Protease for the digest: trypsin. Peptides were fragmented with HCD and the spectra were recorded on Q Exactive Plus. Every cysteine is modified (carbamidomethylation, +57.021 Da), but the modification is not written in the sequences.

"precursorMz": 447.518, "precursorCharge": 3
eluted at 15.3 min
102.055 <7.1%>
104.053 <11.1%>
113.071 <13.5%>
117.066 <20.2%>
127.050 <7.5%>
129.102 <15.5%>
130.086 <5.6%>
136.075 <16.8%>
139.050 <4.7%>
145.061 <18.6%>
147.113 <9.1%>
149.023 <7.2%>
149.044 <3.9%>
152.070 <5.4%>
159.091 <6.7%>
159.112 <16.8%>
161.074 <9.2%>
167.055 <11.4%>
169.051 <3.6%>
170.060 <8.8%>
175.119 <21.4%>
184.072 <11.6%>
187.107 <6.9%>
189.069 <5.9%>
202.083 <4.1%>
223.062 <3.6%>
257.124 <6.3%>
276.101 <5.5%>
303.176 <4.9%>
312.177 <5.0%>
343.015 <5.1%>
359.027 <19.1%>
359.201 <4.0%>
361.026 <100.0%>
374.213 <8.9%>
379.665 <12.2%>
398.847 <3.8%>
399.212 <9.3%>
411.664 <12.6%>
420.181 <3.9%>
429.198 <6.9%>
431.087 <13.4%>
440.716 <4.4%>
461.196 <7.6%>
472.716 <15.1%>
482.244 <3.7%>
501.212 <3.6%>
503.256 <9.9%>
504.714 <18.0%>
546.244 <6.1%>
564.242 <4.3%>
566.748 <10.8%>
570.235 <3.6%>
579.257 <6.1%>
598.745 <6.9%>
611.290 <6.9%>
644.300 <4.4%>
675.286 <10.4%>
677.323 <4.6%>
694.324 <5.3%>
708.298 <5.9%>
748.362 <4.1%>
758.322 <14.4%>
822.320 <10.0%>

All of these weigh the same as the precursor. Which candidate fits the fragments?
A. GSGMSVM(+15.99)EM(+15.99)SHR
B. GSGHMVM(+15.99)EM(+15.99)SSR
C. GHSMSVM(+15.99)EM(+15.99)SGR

Answer: A (GSGMSVM(+15.99)EM(+15.99)SHR). Matched fragment ions of the b and y series: 13 for A, 5 for B and 1 for C.

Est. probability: 99%
Ions assigned:
ion	m/z
imm E	102.055
imm M	104.053
a2	117.066
b2-H2O	127.050
b2	145.061
y1	175.119
b3-H2O	184.072
b3	202.083
internal-SGM	276.101
y2	312.177
y6-CH4SO++	379.665
y3	399.212
y6++	411.664
y7-CH4SO++	429.198
y7++	461.196
y8-CH4SO++	472.716
y4-CH4SO	482.244
b6-H2O	501.212
y8++	504.714
y4	546.244
y10-CH4SO++	566.748
y9++	570.235
y10++	598.745
y5-CH4SO	611.290
y5	675.286
y6-CH4SO	758.322
y6	822.320